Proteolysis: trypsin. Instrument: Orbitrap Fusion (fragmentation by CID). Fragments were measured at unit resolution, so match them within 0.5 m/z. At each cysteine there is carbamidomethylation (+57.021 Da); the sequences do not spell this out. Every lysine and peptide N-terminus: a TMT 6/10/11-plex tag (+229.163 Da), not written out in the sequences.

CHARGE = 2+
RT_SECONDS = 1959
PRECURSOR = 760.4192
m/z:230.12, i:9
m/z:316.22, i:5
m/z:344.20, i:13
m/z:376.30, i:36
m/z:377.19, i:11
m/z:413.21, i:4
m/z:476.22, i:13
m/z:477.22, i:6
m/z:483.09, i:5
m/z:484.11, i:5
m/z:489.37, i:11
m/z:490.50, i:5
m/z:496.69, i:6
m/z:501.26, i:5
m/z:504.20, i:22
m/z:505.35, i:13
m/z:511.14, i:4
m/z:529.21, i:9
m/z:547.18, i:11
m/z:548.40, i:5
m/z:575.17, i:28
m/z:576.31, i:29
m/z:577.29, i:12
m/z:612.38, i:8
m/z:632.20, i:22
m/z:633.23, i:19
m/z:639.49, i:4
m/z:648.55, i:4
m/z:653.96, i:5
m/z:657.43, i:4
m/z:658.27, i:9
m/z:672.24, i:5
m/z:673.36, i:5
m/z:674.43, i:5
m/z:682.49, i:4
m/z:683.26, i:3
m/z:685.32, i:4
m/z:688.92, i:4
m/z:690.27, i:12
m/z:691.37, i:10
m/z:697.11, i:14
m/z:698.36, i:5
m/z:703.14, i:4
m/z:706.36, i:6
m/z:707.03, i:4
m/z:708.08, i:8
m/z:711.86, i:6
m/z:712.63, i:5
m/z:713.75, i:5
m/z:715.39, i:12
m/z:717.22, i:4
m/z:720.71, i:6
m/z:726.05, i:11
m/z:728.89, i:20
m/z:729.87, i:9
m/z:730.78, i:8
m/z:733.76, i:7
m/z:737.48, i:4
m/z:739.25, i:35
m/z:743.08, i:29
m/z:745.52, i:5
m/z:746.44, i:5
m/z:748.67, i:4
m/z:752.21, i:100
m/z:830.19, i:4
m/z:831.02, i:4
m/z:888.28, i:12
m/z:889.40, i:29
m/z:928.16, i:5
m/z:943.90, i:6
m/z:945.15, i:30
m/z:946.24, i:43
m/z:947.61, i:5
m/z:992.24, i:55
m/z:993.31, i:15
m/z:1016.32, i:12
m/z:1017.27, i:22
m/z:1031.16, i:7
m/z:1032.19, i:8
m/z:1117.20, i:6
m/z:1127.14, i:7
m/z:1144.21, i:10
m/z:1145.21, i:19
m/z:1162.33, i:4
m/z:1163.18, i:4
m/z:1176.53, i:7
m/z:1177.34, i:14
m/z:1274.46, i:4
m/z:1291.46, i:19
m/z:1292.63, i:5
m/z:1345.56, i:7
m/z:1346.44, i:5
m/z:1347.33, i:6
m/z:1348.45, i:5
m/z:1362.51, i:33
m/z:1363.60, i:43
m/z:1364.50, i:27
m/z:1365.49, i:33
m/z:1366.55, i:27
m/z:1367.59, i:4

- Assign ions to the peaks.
  376.30 y1; 489.37 y2; 576.31 y3; 690.27 y4; 1176.53 y9; 344.20 b1; 504.20 b2; 575.17 b3; 632.20 b4; 830.19 b6; 672.24 y4-H2O; 316.22 a1; 476.22 a2; 547.18 a3; 752.21 parent-NH3++; 377.19 y1 isotope; 490.50 y2 isotope; 577.29 y3 isotope

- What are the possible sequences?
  {"NCAGPTNSLK": "very strong, 99%"}

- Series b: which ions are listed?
  b1, b2, b3, b4 and b6.

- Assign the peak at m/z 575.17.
  The peak at m/z 575.17 is assigned to b3, which represents the first 3 residues (NCA), charge 1+.

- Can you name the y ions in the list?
  y1, y2, y3, y4 and y9.